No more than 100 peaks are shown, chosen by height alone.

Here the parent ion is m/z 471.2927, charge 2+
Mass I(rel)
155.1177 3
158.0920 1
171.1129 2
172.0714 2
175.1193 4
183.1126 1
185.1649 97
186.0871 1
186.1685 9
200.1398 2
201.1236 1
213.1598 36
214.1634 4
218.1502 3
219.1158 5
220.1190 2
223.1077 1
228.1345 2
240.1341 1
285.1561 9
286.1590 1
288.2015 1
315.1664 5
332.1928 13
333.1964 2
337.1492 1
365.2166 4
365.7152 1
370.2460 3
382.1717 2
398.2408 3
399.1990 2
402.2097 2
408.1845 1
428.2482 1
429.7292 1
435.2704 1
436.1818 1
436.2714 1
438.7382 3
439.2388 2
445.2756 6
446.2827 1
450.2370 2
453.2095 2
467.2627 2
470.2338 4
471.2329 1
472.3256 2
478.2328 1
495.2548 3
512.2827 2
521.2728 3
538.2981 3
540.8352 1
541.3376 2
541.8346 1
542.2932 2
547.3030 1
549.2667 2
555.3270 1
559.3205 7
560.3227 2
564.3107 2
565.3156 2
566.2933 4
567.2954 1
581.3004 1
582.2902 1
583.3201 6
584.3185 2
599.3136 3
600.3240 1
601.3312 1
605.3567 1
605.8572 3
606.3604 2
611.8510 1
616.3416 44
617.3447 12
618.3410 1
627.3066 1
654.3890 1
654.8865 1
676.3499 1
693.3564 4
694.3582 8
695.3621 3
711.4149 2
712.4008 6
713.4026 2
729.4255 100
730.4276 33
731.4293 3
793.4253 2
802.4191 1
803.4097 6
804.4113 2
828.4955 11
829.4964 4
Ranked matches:
1. LVLGNLNAK - confident, 99%
Mods: none | Calculated mass: 940.5706 Da | Mass error: +0.3 ppm | Share of listed intensity explained: 77% | Bonds covered: 7 of 8 | Protein match: GDP-mannose 4,6-dehydratase (rfbD, O67175) | Order not shown by the fragments: A8-K9
Identified fragments: 218.1502 [y2], 332.1928 [y3], 445.2756 [y4], 559.3205 [y5], 616.3416 [y6], 729.4255 [y7], 365.2166 [y7++], 828.4955 [y8], 213.1598 [b2], 200.1398 [y2-H2O], 201.1236 [y2-NH3], 315.1664 [y3-NH3], 428.2482 [y4-NH3], 542.2932 [y5-NH3], 599.3136 [y6-NH3], 712.4008 [y7-NH3], 185.1649 [a2], 158.0920 [int NA-CO], 171.1129 [int LG], 172.0714 [int GN], 186.0871 [int NA], 228.1345 [int NL], 285.1561 [int LGN], 398.2408 [int LGNL], 399.1990 [int GNLN], 186.1685 [a2 isotope], 214.1634 [b2 isotope], 286.1590 [int LGN isotope], 333.1964 [y3 isotope], 365.7152 [y7++ isotope], 446.2827 [y4 isotope], 560.3227 [y5 isotope], 617.3447 [y6 isotope], 713.4026 [y7-NH3 isotope], 730.4276 [y7 isotope], 731.4293 [y7 2nd isotope], 829.4964 [y8 isotope]

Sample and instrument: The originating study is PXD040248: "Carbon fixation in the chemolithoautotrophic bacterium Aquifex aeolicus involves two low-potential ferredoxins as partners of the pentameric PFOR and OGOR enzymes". The biological material was derived from Aquifex aeolicus. Sample details: strain: VF5; material: cells; medium: SME mineral medium with thiosulfate under H2/CO2; time: late exponential phase; extract: total protein extract (5% SDS), S-Trap digestion. The protease used was trypsin. Note that the data were acquired on Q Exactive with HCD fragmentation.